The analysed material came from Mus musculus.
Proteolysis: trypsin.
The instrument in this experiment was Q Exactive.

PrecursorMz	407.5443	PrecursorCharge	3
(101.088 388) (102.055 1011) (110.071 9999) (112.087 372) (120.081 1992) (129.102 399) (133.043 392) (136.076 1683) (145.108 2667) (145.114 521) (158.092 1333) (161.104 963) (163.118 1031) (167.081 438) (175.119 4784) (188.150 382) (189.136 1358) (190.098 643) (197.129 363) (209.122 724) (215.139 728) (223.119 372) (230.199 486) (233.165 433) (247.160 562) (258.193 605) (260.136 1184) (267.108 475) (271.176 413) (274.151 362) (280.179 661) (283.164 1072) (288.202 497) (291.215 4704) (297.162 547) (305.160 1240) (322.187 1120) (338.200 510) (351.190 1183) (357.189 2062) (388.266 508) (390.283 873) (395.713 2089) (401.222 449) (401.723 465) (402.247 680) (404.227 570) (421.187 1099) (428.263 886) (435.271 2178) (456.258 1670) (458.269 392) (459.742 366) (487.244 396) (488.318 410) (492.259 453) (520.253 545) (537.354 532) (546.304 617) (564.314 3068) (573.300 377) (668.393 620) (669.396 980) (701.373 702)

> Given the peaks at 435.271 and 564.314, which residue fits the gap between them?
The gap equals 129.043 and corresponds to glutamate (E), which has a residue mass of 129.043.

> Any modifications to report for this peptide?
Reportable modification: yes; an iTRAQ 4-plex tag on the N-terminus and oxidation on M1.

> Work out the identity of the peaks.
102.06 imm(E), 110.07 imm(H), 112.09 imm(R-NH3), 120.08 imm(F), 145.11 intact tag, 158.09 y(1)-NH3, 175.12 y(1), 267.11 internal HE, 305.16 y(2)-NH3, 322.19 y(2), 351.19 y(5)++, 357.19 b(2)-CH4SO, 421.19 b(2), 435.27 y(3), 456.26 b(3)-CH4SO, 492.26 a(3), 520.25 b(3), 546.30 y(4)-H2O, 564.31 y(4), 701.37 y(5)

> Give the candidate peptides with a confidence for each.
[+144.1021]-M[+15.9949]EVHELFR (confidence 0.99)

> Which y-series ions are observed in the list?
y1, y2, y3, y4 and y5.